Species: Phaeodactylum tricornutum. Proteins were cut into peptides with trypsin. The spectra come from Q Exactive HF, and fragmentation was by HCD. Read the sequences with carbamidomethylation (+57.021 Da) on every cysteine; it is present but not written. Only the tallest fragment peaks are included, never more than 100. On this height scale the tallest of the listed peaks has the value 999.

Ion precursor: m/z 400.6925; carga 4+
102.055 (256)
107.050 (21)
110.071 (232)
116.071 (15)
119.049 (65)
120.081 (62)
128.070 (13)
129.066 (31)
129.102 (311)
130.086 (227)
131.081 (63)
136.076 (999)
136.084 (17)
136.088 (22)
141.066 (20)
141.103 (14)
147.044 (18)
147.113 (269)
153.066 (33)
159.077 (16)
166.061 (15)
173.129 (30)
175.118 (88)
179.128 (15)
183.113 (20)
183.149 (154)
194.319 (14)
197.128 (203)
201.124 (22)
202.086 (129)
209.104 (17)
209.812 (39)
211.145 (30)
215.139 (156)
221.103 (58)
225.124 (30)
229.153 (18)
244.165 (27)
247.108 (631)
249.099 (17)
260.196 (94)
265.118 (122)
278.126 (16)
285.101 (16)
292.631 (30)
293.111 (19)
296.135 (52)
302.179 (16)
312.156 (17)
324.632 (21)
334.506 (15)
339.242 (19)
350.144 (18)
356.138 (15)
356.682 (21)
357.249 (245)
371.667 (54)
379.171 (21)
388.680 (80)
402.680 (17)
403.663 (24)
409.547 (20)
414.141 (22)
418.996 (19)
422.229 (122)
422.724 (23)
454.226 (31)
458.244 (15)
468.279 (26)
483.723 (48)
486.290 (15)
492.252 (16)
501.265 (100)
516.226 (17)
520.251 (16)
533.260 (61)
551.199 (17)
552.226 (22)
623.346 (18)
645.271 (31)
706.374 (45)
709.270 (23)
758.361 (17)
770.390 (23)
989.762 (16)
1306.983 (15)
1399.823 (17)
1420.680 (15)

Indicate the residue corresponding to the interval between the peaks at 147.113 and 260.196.
The separation is 113.083, consistent with leucine or isoleucine (L/I) at residue mass 113.084.

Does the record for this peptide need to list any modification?
Yes, namely oxidation on M8.

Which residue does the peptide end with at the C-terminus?
It is lysine (K).

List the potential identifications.
EYELSAHM(ox)HEPLK
Confidence: 99%
Other possibilities: none close

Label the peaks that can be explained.
102.055 a1 | 110.071 H immonium | 129.102 y1-H2O | 130.086 y1-NH3 | 131.081 int. SA-CO | 136.076 Y immonium | 141.066 int. SA-H2O | 147.113 y1 | 159.077 int. SA | 173.129 int. LS-CO | 179.128 y3++ | 183.113 int. LS-H2O | 183.149 int. PL-CO | 201.124 int. LS | 209.104 int. AH | 211.145 int. PL | 260.196 y2 | 265.118 a2 | 278.126 int. SAH-H2O | 285.101 int. HM(ox) | 293.111 b2 | 296.135 int. SAH | 356.138 int. AHM(ox) | 357.249 y3 | 414.141 int. M(ox)HE | 422.229 y7-CH4SO++ | 454.226 y7++ | 468.279 y4-H2O | 486.290 y4 | 501.265 y9-CH4SO++ | 533.260 y9++ | 551.199 int. HM(ox)HE | 623.346 y5 | 770.390 y6

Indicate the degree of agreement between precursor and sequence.
Calc. m/z 400.6922, error +0.6 ppm.

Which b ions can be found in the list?
b2.

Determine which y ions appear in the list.
y1, y2, y3, y4, y5, y6, y7 and y9.